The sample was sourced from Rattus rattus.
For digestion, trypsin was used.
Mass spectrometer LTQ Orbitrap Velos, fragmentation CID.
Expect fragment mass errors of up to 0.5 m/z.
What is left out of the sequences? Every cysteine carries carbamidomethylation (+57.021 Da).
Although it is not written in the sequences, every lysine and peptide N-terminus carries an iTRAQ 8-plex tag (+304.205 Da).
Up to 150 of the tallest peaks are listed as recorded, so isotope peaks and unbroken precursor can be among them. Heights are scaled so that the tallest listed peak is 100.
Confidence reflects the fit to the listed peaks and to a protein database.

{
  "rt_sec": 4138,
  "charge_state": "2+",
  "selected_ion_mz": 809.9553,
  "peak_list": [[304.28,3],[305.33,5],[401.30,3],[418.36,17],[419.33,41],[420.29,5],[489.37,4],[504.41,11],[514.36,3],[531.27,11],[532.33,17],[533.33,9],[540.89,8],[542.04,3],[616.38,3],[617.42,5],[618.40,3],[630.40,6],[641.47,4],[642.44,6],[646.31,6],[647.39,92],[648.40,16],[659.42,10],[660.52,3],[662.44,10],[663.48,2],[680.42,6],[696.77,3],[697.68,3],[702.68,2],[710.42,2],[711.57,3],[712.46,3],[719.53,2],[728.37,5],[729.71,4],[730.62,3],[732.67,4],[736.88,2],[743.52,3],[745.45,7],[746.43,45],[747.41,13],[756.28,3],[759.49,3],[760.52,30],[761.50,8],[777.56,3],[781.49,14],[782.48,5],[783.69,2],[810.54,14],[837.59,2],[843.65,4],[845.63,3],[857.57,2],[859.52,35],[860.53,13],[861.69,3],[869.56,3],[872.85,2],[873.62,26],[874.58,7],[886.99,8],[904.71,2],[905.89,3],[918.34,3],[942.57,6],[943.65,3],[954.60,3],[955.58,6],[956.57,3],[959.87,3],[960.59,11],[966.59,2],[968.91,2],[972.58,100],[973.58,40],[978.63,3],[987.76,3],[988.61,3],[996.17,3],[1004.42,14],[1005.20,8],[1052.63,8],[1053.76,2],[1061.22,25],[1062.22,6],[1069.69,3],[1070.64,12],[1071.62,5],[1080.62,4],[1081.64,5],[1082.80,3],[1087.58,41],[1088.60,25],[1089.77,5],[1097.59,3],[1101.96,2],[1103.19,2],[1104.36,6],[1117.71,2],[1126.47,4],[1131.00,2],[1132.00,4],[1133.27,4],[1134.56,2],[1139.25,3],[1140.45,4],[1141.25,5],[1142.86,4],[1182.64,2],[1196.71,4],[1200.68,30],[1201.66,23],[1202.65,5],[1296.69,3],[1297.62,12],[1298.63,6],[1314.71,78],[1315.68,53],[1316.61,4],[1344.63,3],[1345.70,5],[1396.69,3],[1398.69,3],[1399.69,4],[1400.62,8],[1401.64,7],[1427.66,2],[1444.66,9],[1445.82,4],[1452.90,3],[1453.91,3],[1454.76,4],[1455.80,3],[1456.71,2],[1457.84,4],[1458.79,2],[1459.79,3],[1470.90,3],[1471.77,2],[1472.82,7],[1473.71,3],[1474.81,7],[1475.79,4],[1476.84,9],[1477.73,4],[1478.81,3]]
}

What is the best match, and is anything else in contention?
{"NLDLLSQLNER": "99%"}

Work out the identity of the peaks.
y2 (304.28) | y3 (418.36) | b1 (419.33) | b1 iso1 (420.29) | a2 (504.41) | y4 (531.27) | b2 (532.33) | b3-NH3 (630.40) | b3 (647.39) | b3 iso1 (648.40) | y5 (659.42) | y5 iso1 (660.52) | y6-H2O (728.37) | b4-NH3 (743.52) | y6 (746.43) | y6 iso1 (747.41) | b4 (760.52) | b4 iso1 (761.50) | y7 (859.52) | y7 iso1 (860.53) | b5 (873.62) | b5 iso1 (874.58) | b6-H2O (942.57) | y8-H2O (954.60) | y8-NH3 (955.58) | y8-NH3 iso1 (956.57) | b6 (960.59) | y8 (972.58) | y8 iso1 (973.58) | b7-H2O (1070.64) | y9 (1087.58) | y10-H2O (1182.64) | y10 (1200.68)

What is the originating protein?
RAB guanine nucleotide exchange factor 1 (Rabgef1, A0A8I6ABA8, Rattus norvegicus), residues 437 to 447.

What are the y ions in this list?
y2, y3, y4, y5, y6, y7, y8, y9 and y10.

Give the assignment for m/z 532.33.
The peak at m/z 532.33 comes from b2, that is, the first 2 residues (NL), charge 1+.